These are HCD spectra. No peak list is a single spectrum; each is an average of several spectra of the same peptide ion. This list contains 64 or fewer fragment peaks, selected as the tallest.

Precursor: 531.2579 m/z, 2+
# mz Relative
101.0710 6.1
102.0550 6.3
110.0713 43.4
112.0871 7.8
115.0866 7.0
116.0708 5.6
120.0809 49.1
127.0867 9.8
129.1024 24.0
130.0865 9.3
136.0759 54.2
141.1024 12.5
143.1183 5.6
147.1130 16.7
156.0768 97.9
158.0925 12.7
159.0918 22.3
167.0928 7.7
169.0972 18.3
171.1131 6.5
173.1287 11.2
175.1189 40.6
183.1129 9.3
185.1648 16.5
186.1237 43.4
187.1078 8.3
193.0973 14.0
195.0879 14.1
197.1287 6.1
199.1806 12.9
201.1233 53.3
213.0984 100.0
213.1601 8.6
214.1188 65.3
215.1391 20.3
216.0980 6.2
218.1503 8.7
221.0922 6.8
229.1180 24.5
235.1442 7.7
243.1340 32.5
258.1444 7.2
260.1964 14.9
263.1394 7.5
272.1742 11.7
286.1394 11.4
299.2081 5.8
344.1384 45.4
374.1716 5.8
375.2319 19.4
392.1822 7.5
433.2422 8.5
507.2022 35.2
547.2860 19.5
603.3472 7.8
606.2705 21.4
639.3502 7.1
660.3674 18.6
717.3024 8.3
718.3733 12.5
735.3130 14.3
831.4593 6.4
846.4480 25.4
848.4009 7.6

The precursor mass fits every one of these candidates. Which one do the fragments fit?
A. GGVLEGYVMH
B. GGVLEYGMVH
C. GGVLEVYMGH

C.

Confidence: almost certain, 99%
Fragment matches:
102.0550,E immonium
110.0713,H immonium
136.0759,Y immonium
156.0768,y1
185.1648,internal VL-CO
186.1237,a3
195.0879,y2-H2O
201.1233,internal EV-CO
213.0984,y2
213.1601,internal VL
214.1188,b3
215.1391,internal LE-CO
229.1180,internal EV
235.1442,internal VY-CO
243.1340,internal LE
263.1394,internal VY
344.1384,y3
374.1716,internal EVY-H2O
392.1822,internal EVY
507.2022,y4
606.2705,y5
717.3024,y6-H2O
718.3733,b7
735.3130,y6
848.4009,y7